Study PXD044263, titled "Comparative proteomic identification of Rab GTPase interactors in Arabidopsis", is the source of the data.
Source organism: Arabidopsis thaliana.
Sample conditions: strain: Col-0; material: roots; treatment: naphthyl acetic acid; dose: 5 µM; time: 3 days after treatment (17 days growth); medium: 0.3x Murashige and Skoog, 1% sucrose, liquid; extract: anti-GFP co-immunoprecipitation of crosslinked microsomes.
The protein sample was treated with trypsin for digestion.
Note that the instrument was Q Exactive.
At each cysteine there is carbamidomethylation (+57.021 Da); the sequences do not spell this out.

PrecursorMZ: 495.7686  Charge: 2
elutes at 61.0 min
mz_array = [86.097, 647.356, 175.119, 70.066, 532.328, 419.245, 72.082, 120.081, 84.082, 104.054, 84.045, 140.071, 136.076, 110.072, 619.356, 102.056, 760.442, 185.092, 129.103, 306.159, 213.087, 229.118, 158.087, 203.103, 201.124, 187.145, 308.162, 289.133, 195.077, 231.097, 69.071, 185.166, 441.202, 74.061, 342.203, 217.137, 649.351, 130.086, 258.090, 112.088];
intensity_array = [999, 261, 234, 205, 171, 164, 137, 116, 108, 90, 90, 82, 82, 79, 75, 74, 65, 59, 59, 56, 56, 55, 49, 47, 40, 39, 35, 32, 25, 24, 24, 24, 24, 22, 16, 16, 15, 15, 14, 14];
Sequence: ETIDILMR
Chance of being right: 0.99
Elemental formula: C42H75N11O14S
Intensity explained: 67%
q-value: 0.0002
Observed mass: 989.523 Da
Residues the ladder does not order: E1-T2
Assignments: immonium L/I (86.097), y5 (647.356), y1 (175.119), y4 (532.328), y3 (419.245), immonium M (104.054), immonium E-18 (84.045), a1 (102.056), y6 (760.442), y2 (306.159), b2-18 (213.087), int ID (229.118), a2 (203.103), int ID-28 (201.124), y2-17 (289.133), b2 (231.097), b4-18 (441.202), immonium T (74.061), int IDI (342.203), immonium R-17 (112.088)